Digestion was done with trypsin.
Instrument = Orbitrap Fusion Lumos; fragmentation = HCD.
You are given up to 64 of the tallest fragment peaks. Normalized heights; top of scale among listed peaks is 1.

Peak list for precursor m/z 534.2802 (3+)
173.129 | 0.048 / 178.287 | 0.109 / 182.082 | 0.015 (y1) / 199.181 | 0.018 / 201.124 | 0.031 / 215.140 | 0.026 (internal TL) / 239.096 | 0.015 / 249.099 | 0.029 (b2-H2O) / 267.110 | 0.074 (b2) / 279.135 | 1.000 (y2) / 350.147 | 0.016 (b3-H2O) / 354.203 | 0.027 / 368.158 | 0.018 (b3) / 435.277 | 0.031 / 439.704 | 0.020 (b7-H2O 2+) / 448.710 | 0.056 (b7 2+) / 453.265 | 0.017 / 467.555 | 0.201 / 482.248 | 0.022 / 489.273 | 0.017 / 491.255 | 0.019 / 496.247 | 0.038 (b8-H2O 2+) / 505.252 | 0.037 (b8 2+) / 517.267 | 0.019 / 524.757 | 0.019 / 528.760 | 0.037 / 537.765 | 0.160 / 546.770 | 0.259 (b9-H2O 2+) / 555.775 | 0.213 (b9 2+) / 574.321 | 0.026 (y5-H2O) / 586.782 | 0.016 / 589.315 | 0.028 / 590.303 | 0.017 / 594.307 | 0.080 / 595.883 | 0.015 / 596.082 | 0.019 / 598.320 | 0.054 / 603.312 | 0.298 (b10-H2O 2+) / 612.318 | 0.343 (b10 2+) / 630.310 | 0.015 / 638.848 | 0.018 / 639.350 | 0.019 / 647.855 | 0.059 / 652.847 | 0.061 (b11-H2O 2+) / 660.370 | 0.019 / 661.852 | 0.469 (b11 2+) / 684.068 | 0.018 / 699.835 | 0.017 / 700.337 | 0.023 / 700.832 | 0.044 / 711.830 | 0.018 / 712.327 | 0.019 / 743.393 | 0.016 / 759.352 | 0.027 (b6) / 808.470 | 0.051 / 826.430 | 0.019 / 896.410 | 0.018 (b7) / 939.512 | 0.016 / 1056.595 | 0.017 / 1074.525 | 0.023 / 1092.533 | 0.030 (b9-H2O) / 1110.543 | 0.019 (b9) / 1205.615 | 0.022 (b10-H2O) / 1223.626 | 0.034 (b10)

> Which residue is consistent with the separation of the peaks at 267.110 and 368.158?
A gap of 101.048 fits threonine (T), residue mass 101.048.

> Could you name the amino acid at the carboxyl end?
Y = tyrosine.

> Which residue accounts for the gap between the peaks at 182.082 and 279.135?
The gap is 97.053, which matches proline (P), residue mass 97.053.

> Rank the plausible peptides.
EHTLFMHLTLVPY (0.99)

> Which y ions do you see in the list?
y1 and y2.

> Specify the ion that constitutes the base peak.
The ion y2 accounts for m/z 279.135: the last 2 residues (PY), charge 1+.

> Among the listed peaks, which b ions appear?
b2, b3, b6, b7, b8, b9, b10 and b11.

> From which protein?
CTP synthase (pyrG, P0A7E7), residues 167 to 179.